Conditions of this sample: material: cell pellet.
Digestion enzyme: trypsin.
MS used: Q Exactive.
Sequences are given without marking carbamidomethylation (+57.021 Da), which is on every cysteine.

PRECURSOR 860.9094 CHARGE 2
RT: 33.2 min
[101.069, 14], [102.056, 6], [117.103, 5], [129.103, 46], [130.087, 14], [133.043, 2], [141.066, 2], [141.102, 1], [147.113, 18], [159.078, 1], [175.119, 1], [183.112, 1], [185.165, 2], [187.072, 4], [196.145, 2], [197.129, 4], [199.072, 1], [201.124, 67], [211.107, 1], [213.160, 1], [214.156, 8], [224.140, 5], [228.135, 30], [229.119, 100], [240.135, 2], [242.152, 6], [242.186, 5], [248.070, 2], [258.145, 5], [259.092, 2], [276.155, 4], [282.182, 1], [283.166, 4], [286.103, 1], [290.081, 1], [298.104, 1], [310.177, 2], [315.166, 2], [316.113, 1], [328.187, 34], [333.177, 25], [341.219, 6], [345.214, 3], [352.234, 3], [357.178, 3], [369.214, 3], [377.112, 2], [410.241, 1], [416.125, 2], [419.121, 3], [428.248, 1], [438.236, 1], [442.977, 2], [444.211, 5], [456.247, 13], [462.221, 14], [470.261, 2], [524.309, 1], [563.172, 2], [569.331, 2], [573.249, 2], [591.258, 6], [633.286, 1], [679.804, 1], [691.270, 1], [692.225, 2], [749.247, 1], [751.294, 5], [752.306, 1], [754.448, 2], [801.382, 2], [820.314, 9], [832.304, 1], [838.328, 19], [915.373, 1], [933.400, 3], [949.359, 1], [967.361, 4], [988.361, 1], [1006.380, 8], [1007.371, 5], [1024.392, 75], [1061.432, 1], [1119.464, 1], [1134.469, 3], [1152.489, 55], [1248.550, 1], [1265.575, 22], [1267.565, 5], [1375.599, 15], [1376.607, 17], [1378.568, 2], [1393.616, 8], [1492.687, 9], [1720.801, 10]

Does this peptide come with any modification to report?
No modification to report.

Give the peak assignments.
{"147.113": "y_1 +K", "276.155": "y_2 +E", "333.177": "y_3 +G", "462.221": "y_4 +E", "591.258": "y_5 +E", "751.294": "y_6 +C", "838.328": "y_7 +S", "967.361": "y_8 +E", "1024.392": "y_9 +G", "1152.489": "y_10 +K", "1265.575": "y_11 +L", "633.286": "y_11++", "1393.616": "y_12 +Q", "1492.687": "y_13 +V", "229.119": "b_2 +DL", "328.187": "b_3 +V", "456.247": "b_4 +Q", "569.331": "b_5 +L", "754.448": "b_7 +KG", "129.103": "y_1-H2O", "130.087": "y_1-NH3", "258.145": "y_2-H2O", "315.166": "y_3-H2O", "444.211": "y_4-H2O", "573.249": "y_5-H2O", "820.314": "y_7-H2O", "949.359": "y_8-H2O", "1006.380": "y_9-H2O", "1007.371": "y_9-NH3", "1134.469": "y_10-H2O", "1248.550": "y_11-NH3", "1376.607": "y_12-NH3", "211.107": "b_2-H2O", "310.177": "b_3-H2O", "438.236": "b_4-H2O", "369.214": "b_7-NH3++", "201.124": "a_2", "428.248": "a_4", "1720.801": "prec", "159.078": "internal GE-CO", "185.165": "internal LV-CO", "187.072": "internal GE", "213.160": "internal LV", "214.156": "internal QL-CO", "228.135": "internal VQ", "242.152": "internal QL", "242.186": "internal LK", "248.070": "internal SC", "259.092": "internal EE", "290.081": "internal CE", "298.104": "internal EEG-H2O", "316.113": "internal EEG", "341.219": "internal LVQ", "377.112": "internal ESC", "419.121": "internal CEE", "102.056": "immonium E", "133.043": "immonium C(cam)"}

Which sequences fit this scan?
DLVQLKGESCEEGEK
How sure: 0.99
Alternatives: none

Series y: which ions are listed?
y1, y2, y3, y4, y5, y6, y7, y8, y9, y10, y11, y12 and y13.

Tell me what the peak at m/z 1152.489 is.
m/z 1152.489 corresponds to y_10, i.e. the last 10 residues (KGESCEEGEK), charge 1+.